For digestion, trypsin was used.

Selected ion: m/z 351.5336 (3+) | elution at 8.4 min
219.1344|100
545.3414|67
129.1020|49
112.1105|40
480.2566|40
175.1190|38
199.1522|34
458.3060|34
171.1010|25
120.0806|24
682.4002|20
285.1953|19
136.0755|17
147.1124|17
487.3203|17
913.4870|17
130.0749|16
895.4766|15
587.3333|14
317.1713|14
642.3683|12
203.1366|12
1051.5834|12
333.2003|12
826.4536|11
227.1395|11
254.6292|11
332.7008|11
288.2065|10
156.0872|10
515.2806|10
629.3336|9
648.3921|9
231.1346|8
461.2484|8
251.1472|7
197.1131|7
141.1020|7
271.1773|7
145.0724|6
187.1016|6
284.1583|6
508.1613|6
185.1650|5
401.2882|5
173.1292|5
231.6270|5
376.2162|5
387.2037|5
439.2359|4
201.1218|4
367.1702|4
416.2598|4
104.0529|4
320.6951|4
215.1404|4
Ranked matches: {"[Delta:H(2)C(2)]-ISGSHSGLIR": "80%"}
Labelled peaks: y1+ = 175.1190, y2+ = 288.2065, y3+ = 401.2882, y4+ = 458.3060, y5+ = 545.3414, y6+ = 682.4002, y8+ = 826.4536, y9+ = 913.4870, b2+ = 227.1395, b3+ = 284.1583, b5++ = 254.6292, y2-NH3+ = 271.1773, y6-H2O++ = 332.7008, y7-H2O++ = 376.2162, y9-H2O+ = 895.4766, a1+ = 112.1105